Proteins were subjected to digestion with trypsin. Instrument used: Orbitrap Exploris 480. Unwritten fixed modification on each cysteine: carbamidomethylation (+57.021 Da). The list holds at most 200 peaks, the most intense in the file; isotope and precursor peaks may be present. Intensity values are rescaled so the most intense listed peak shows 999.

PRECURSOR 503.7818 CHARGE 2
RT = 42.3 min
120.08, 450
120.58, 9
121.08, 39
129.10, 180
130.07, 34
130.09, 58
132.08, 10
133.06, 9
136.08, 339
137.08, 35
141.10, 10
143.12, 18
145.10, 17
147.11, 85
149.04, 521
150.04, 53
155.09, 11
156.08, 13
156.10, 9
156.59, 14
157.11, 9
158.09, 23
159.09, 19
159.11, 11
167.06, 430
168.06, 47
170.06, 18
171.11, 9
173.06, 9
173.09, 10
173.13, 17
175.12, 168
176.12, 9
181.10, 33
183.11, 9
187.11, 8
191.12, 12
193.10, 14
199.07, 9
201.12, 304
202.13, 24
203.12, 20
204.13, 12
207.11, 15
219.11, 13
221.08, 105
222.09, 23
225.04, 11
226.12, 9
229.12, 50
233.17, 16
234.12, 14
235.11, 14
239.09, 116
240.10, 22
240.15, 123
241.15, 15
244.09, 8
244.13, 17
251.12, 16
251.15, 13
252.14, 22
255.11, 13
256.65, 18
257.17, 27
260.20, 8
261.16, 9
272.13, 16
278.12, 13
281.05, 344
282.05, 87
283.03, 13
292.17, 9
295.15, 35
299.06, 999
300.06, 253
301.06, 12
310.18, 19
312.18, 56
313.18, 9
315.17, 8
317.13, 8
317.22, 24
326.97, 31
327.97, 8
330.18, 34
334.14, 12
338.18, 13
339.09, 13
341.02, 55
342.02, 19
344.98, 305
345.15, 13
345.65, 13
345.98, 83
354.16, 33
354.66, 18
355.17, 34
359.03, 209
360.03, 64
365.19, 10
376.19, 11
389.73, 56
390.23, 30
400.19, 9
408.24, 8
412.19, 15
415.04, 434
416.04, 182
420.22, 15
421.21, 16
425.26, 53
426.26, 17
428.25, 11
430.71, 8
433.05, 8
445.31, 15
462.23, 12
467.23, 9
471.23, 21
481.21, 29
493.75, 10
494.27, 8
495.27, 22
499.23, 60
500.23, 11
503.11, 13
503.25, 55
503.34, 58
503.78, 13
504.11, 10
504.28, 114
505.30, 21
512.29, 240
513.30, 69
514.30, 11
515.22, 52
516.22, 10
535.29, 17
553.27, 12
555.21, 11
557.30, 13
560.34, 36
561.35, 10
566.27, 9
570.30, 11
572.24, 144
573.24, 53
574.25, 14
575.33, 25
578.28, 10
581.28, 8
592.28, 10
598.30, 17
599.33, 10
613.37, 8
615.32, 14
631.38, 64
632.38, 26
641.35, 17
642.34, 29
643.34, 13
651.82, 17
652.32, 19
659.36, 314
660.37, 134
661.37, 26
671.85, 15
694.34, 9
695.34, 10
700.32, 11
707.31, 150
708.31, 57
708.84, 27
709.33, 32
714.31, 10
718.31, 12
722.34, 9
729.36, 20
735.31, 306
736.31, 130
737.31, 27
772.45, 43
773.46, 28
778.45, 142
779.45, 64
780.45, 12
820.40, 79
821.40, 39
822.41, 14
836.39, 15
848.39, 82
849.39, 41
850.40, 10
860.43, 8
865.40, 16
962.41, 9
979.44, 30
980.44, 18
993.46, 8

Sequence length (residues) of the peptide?
9 residues.

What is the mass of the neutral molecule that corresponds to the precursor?
By the relation M = (m/z − 1.00728) × 2, M is 1005.549 Da.

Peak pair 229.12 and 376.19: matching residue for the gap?
The step is 147.07; phenylalanine (F) has residue mass 147.07 and matches it.

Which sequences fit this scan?
DIFADKLGK (almost certain)

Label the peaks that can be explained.
120.08 -> Imm-F; 121.08 -> Imm-F isotope; 129.10 -> y1-H2O; 130.09 -> y1-NH3; 147.11 -> y1; 187.11 -> y2-NH3; 201.12 -> a2; 202.13 -> a2 isotope; 204.13 -> y2; 229.12 -> b2; 317.22 -> y3; 376.19 -> b3; 389.73 -> y7 2+; 390.23 -> y7 2+ isotope; 445.31 -> y4; 495.27 -> prec-NH3 2+; 503.78 -> prec 2+; 560.34 -> y5; 561.35 -> y5 isotope; 613.37 -> y6-H2O; 631.38 -> y6; 632.38 -> y6 isotope; 778.45 -> y7; 779.45 -> y7 isotope

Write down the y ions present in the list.
y1, y2, y3, y4, y5, y6 and y7.

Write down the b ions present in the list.
b2 and b3.

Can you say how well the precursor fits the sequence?
m/z calculated: 503.7820. Resulting error: -0.4 ppm.